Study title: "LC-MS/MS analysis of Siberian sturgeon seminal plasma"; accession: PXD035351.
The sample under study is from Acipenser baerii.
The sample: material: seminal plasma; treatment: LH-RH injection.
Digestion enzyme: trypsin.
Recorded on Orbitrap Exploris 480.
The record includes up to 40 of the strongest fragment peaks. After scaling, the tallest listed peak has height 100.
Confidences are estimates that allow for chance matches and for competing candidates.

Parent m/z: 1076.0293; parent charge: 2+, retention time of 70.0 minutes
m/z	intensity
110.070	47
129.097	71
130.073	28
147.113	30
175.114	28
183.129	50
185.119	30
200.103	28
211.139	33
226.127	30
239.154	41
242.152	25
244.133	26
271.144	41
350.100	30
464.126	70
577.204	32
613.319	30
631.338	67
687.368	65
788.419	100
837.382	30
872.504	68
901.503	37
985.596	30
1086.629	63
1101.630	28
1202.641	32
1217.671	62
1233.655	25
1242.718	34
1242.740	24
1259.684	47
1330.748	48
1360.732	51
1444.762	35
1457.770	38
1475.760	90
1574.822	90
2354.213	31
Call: GGC[Methylthio]EAIVDTGTSLITGPSAEVK 90%
Modifications: methylthio (MMTS) blocking on C3
Molecular formula: C89H151N23O34S2
Share of listed intensity explained: 42%
Backbone bonds with an ion: 11 of 21
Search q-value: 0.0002
Measured neutral mass: 2150.044 Da
Fragment assignments:
  147.113 y1+
  687.368 y7+
  788.419 y8+
  901.503 y9+
  1101.630 y11+
  1202.641 y12+
  1259.684 y13+
  1360.732 y14+
  1475.760 y15+
  1574.822 y16+
  464.126 b5+
  577.204 b6+
  613.319 y6-NH3+
  1457.770 y15-H2O+
Likely co-fragmented peptide: TTM[Oxidation]TNEQLMTISAGFHLLK, 2+, precursor 1076.54. Ions: y8+ 872.504, y10+ 1086.629, y11+ 1217.671, y12+ 1330.748